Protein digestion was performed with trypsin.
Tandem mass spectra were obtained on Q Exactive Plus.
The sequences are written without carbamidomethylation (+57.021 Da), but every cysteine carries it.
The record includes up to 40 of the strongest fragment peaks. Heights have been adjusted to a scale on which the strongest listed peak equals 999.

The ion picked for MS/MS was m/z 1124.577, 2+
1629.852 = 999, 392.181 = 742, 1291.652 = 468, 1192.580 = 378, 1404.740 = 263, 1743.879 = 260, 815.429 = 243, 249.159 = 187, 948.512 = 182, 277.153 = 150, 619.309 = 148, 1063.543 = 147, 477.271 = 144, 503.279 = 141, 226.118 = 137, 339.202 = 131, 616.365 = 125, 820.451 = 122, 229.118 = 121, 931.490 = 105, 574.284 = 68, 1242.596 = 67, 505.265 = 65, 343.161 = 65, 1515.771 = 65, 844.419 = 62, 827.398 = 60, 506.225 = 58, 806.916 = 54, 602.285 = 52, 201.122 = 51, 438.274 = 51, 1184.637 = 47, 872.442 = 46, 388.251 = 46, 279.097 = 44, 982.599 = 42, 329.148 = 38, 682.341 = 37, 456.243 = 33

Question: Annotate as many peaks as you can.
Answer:
201.122 int(DI-CO)
226.118 int(PQ)
229.118 int(DI)
249.159 a(2)
277.153 b(2)
279.097 int(YD)
339.202 int(PQL)
343.161 int(DIN)
388.251 y(3)
392.181 b(3)
438.274 int(PQLV)
477.271 a(4)
503.279 y(4)
505.265 b(4)
506.225 int(YDIN)
602.285 b(5)-NH3
616.365 y(5)
619.309 b(5)
682.341 int(PQLVED)
806.916 y(14)-NH3²⁺
815.429 y(14)²⁺
820.451 y(7)
827.398 b(7)-NH3
844.419 b(7)
872.442 y(15)²⁺
931.490 y(8)-NH3
948.512 y(8)
1063.543 y(9)
1192.580 y(10)
1291.652 y(11)
1404.740 y(12)
1515.771 y(13)-NH3
1629.852 y(14)
1743.879 y(15)

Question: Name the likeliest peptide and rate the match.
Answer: LYDINPQLVEDQGFLDQLK
How sure: secure, 99%

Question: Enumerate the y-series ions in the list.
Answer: y3, y4, y5, y7, y8, y9, y10, y11, y12, y14 and y15.

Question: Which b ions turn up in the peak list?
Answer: b2, b3, b4, b5 and b7.